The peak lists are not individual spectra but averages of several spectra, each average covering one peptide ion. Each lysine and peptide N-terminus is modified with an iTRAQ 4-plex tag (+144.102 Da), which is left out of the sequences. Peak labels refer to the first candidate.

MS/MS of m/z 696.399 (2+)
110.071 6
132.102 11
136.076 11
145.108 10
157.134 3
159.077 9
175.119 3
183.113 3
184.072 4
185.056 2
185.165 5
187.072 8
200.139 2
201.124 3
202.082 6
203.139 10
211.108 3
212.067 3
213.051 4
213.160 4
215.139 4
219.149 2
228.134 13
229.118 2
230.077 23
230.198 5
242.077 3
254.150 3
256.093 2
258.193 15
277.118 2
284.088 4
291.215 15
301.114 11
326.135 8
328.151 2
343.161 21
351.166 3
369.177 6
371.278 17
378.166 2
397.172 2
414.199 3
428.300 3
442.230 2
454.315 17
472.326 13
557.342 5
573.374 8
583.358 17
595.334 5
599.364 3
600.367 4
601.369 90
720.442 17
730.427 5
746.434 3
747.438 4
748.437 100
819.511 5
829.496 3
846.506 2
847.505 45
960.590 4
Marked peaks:
132.102  y1
145.108  whole tag
159.077  int(DA-CO)
185.165  int(VL-CO)
187.072  int(DA)
200.139  int(LN-CO)
202.082  int(ND-CO)
203.139  y2
213.160  int(VL)
215.139  int(LT)
228.134  int(LN)
230.077  int(ND)
230.198  a1
258.193  b1
277.118  int(EF)
301.114  int(NDA)
343.161  int(LND)
371.278  b2
378.166  int(TEF)
414.199  y4-H2O
442.230  int(VLND)
454.315  b3-H2O
472.326  b3
573.374  a4
583.358  b4-H2O
601.369  b4
720.442  a5
730.427  b5-H2O
748.437  b5
819.511  a6
829.496  b6-H2O
847.505  b6
960.590  b7
First choice: LLTEFVLNDAL
Estimated confidence: 99%
Next best: -
Monoisotopic mass: 1390.7830 Da; Matched intensity: 80%; Bonds covered: 9 of 10; Protein: Leucine aminopeptidase (LAP, Q8IL11); Order not shown by the fragments: N8-D9

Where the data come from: Organism of origin: Plasmodium falciparum. Method used for fragmentation: HCD.